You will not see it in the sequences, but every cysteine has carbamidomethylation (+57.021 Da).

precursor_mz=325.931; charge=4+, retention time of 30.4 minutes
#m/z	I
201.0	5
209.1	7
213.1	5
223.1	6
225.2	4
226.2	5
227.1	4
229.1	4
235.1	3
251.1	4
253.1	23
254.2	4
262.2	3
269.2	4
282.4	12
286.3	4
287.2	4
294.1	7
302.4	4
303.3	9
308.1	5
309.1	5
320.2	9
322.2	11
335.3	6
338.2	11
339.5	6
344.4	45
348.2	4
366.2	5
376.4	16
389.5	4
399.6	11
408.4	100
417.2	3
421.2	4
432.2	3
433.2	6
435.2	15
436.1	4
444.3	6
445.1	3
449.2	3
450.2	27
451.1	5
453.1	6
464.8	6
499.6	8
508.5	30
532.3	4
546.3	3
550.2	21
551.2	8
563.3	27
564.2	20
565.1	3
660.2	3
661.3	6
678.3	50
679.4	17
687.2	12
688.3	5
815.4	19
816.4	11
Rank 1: VGESIHDIFRK [almost certain]
Molecular formula: C58H93N17O17
Theoretical neutral mass: 1299.6935 Da
Matched intensity: 44%
Cleavages seen: 6 of 10
Source protein: Ribonuclease J1 (rnjA, Q45493)
Location: 211-221
Species: Bacillus subtilis
Annotated peaks: y2 or b6-H2O 2+ (303.3), y6 2+ (408.4), y3-NH3 (433.2), y3 (450.2), y3 isotope (451.1), y7 2+ (464.8), y8 2+ (508.5), y4-NH3 (546.3), y4 (563.3), y5 (678.3), y5 isotope (679.4), y6 (815.4), y6 isotope (816.4)

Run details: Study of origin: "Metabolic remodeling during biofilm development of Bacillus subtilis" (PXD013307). The sample originates from Bacillus subtilis subsp. subtilis NCIB 3610 = ATCC 6051 = DSM 10. Conditions of this sample: strain: NCIB 3610; material: pellicle biofilm cells; time: 32 h. Proteins were proteolysed with trypsin. Acquired with HCD fragmentation. Expect fragment mass errors of up to 0.5 m/z.